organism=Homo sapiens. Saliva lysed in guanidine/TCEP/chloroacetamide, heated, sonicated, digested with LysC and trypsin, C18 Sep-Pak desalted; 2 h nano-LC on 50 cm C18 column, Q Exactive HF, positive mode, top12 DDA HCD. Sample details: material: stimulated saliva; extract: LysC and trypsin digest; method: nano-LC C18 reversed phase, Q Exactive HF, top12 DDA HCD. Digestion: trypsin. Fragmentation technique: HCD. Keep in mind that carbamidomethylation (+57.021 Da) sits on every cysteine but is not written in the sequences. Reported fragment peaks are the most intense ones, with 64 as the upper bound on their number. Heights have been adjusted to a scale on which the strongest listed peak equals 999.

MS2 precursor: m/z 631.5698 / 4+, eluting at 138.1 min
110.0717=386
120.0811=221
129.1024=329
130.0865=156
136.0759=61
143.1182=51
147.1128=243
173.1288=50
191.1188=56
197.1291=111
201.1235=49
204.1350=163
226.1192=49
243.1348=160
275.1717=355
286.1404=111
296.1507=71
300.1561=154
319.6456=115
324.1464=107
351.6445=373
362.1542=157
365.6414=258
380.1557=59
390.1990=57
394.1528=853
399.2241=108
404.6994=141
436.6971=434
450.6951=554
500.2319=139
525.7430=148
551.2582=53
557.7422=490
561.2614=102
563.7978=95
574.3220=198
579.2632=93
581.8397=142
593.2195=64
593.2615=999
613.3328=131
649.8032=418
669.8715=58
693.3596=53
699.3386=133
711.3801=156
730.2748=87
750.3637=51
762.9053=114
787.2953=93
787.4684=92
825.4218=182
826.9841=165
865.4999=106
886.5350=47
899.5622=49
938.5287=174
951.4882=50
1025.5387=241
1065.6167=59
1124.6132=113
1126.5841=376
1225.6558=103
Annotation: 593.2615 [b10^2], 394.1528 [b6^2], 450.6951 [b7^2], 557.7422 [b9^2], 649.8032 [b11^2], 110.0717 [imm(H)], 1126.5841 [y11], 275.1717 [y3], 129.1024 [y1-H2O], 365.6414 [b5^2], 147.1128 [y1], 1025.5387 [y10], 574.3220 [y6], 825.4218 [y8], 204.1350 [y2], 130.0865 [y1-NH3], 711.3801 [y7], 300.1561 [DAL internal], 404.6994 [y8-NH3^2], 500.2319 [b8^2], 699.3386 [b12^2], 613.3328 [y12^2], 762.9053 [y15^2], 286.1404 [VDA internal], 399.2241 [LVDA internal], 1225.6558 [y12], 563.7978 [y11^2], 787.2953 [b6], 730.2748 [b5], 593.2195 [b4], 669.8715 [y13^2], 390.1990 [y4], 750.3637 [b20^3], 173.1288 [VT-CO internal], 201.1235 [VT internal]
Hits:
  M[+15.9949]RECHGLVDALVTSINHALDAGK (very strong, 99%)
Mods: oxidation on M1
Formula: C105H175N33O35S2
Mass error: +5.2 ppm
Matched intensity: 70%
Cleavages seen: 17 of 22
Source protein: Plakophilin-3 (PKP3, Q9Y446)
Location: 496-518
Taxon: Homo sapiens
Order taken from the database: M1-C4, S14-I15, A18-L19